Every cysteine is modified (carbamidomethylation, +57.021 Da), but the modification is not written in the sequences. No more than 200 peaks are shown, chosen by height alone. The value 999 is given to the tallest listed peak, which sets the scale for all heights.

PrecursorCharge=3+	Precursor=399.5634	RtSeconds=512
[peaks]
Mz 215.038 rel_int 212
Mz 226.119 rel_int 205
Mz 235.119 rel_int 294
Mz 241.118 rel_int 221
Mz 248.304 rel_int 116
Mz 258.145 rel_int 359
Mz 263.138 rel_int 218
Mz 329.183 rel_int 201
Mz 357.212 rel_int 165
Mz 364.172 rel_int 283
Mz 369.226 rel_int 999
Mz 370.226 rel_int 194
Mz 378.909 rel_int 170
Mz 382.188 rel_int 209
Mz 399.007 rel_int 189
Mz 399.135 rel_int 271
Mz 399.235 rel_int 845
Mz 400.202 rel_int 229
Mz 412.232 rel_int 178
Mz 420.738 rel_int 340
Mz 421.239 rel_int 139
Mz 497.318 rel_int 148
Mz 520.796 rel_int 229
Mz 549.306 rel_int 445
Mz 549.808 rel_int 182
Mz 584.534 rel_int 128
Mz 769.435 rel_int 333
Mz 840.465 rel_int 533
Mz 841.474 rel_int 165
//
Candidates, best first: {"VGK(+72.02)AGTNKPPR": 0.90}
Modifications: lactylation on K3 | Formula: C51H89N17O16 | Calculated monoisotopic mass: 1195.6673 Da | Explained intensity: 54% | Protein: Zinc finger CCCH-type with G patch domain-containing protein (ZGPAT, Q8N5A5) | Taxon: Homo sapiens | Measured neutral mass: 1195.668 Da | Residues the ladder does not order: G5-N7, P9-R11
Explained peaks:
m/z 258.15: GK(+72.02) internal
m/z 329.18: GK(+72.02)A internal
m/z 357.21: b3
m/z 369.23: y3
m/z 370.23: y3 isotope
m/z 420.74: y8 2+
m/z 421.24: y8 2+ isotope
m/z 497.32: y4
m/z 520.80: y9 2+
m/z 549.31: y10 2+
m/z 549.81: y10 2+ isotope
m/z 769.44: y7
m/z 840.47: y8
m/z 841.47: y8 isotope

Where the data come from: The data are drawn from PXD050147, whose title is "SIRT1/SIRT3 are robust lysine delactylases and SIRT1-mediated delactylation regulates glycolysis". The material is from Homo sapiens. The sample: strain: HepG2; material: cells; health: hepatoblastoma; genotype: SIRT1 knockout; extract: lysine lactylation peptide enrichment (pan anti-Kla). Proteins were cut into peptides with trypsin. Spectra were recorded on Q Exactive HF using HCD fragmentation.